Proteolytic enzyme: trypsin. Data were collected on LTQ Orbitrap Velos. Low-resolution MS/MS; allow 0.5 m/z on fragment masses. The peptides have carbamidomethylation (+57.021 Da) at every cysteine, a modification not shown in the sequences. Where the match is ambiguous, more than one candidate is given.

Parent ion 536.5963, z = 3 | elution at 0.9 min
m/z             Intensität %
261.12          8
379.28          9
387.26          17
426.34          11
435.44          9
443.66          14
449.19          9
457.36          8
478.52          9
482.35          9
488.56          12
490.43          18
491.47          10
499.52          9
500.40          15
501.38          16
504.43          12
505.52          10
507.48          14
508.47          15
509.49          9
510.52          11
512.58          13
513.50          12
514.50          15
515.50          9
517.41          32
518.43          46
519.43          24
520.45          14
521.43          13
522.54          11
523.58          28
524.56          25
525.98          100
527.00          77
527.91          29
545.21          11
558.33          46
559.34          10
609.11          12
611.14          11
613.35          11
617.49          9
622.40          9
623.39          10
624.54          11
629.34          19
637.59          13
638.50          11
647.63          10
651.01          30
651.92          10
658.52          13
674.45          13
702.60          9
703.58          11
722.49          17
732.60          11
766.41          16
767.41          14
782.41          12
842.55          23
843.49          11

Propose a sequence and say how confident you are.
IFNYALEQAGNPDR
How sure: high

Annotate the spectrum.
b9++ (525.98) | y5 (558.33) | y6 (629.34) | b8++ (490.43) | y3 (387.26) | b6 (722.49) | y4 (501.38) | y9++ (500.40) | y12++ (674.45) | b7++ (426.34) | y5 isotope (559.34) | y7++ (379.28) | y11++ (617.49) | b2 (261.12)

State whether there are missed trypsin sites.
No site was missed.

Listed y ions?
y3, y4, y5, y6, y7, y9, y11 and y12.

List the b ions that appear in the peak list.
b2, b6, b7, b8 and b9.

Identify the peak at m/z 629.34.
The signal at m/z 629.34 is annotated y6: the last 6 residues (AGNPDR), charge 1+.